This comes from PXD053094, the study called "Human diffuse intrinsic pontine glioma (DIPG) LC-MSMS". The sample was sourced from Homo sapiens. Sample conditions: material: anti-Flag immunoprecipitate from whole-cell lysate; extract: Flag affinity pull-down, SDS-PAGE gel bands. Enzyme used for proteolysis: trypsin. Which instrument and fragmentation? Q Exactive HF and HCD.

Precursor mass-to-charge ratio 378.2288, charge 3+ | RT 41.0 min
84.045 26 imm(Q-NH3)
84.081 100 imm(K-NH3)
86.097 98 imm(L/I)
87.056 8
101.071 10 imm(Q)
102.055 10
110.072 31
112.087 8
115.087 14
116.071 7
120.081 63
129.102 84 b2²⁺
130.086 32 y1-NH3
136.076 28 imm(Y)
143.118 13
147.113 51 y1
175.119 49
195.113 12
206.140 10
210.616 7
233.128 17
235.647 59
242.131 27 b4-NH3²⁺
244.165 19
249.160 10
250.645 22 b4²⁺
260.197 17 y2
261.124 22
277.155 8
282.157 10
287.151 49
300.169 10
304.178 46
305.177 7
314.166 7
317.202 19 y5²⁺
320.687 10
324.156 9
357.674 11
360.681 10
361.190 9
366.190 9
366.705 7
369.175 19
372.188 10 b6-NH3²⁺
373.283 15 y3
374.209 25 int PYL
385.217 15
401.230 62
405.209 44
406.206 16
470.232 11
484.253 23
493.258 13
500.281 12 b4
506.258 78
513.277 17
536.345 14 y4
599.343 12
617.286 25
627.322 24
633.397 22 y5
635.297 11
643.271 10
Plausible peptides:
#1 KKQDPYLLK 0.99
PTMs: none
Formula: C53H89N13O14
Calculated monoisotopic mass: 1131.6652 Da
Mass error: -0.5 ppm
Explained intensity: 39%
Bond coverage: 6 of 8
Protein match: Transducin beta-like protein 2 (TBL2, Q9Y4P3)
Species: Homo sapiens
Residues the ladder does not order: Q3-D4